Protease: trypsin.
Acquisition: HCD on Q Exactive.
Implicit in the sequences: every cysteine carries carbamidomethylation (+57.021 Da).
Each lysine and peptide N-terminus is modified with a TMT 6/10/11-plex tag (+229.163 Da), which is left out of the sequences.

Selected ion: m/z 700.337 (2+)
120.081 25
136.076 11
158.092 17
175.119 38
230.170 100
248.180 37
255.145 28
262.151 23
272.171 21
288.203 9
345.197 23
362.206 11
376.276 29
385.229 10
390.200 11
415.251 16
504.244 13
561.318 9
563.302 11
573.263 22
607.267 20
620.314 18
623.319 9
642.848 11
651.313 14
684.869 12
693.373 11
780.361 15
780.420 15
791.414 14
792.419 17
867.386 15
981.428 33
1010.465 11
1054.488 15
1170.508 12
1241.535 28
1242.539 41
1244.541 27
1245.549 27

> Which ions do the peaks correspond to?
  175.119 y1 +R
  272.171 y2 +P
  620.314 y5 +SNF
  1010.465 y8 +NFE
  390.200 b1 +C
  504.244 b2 +N
  651.313 b3 +F
  780.361 b4 +E
  867.386 b5 +S
  981.428 b6 +N
  158.092 y1-17
  255.145 y2-17
  362.206 a1
  623.319 a3
  120.081 immonium F
  230.170 tag ion

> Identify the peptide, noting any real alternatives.
CNFESNFPR
Conf.: 99%

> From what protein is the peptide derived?
Chromosome alignment-maintaining phosphoprotein 1 (CHAMP1, Q96JM3), residues 770 to 778.

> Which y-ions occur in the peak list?
y1, y2, y5 and y8.